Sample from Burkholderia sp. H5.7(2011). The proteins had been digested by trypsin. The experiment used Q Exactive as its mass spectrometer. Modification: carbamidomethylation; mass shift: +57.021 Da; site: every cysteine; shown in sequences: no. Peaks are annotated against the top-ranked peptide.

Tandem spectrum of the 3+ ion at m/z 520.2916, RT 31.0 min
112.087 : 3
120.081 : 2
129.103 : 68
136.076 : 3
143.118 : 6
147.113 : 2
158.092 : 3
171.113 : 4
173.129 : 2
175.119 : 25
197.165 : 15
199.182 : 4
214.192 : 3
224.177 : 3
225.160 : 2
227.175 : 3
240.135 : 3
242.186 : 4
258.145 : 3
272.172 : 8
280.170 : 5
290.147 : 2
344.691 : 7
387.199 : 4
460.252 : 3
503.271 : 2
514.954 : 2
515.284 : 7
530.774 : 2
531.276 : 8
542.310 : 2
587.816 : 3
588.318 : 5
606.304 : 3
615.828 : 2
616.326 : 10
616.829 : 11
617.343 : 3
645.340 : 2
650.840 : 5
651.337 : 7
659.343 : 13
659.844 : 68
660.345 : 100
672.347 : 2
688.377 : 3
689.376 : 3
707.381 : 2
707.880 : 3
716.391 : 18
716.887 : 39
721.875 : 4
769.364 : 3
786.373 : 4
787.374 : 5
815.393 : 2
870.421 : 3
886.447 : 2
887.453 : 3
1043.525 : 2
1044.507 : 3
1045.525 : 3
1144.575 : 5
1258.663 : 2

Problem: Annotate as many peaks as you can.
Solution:
175.119: y1
290.147: y2
280.170: y4++
688.377: y5
344.691: y5++
530.774: y9++
615.828: y11++
659.343: y12++
242.186: b2
158.092: y1-NH3
542.310: y4-NH3
786.373: y6-NH3
224.177: b2-H2O
225.160: b2-NH3
214.192: a2
112.087: R-NH3 immonium

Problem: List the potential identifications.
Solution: KISGLGTVDEIRDR
Chance of being right: 99%